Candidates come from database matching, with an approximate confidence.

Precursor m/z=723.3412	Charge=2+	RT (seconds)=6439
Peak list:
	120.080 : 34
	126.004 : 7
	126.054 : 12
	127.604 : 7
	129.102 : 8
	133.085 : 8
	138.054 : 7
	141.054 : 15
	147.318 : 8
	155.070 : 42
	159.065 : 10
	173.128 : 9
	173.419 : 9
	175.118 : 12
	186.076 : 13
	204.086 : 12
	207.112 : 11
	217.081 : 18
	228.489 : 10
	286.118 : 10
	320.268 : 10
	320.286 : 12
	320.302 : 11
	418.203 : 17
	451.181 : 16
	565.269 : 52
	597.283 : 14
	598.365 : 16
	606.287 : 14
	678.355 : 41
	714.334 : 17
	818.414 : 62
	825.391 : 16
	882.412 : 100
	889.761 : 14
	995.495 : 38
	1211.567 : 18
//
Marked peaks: 120.080 immonium F, 175.118 y(1), 207.112 a(2), 217.081 int SE, 418.203 y(3), 451.181 b(4), 565.269 y(4), 597.283 y(10)-H2O++, 606.287 y(10)++, 678.355 y(5), 714.334 precursor-H2O++, 818.414 y(7)-CH4SO, 825.391 y(6), 882.412 y(7), 995.495 y(8), 1211.567 y(10)
What it could be:
- FSSELGM[Oxidation]IFNER (prob. 0.99)
Molecular formula: C63H96N16O21S
Monoisotopic mass: 1444.6657 Da
Precursor mass error: +1.5 ppm
Explained intensity: 65%

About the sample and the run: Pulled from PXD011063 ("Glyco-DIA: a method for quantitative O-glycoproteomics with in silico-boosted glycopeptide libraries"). The analysed material came from Homo sapiens. Sample details: material: serum; depletion: top 12 abundant proteins depleted; extract: Jacalin lectin enrichment (T/Tn glycopeptides), high-pH fractionated. For digestion, trypsin was used. Data were collected with HCD fragmentation on Orbitrap Fusion.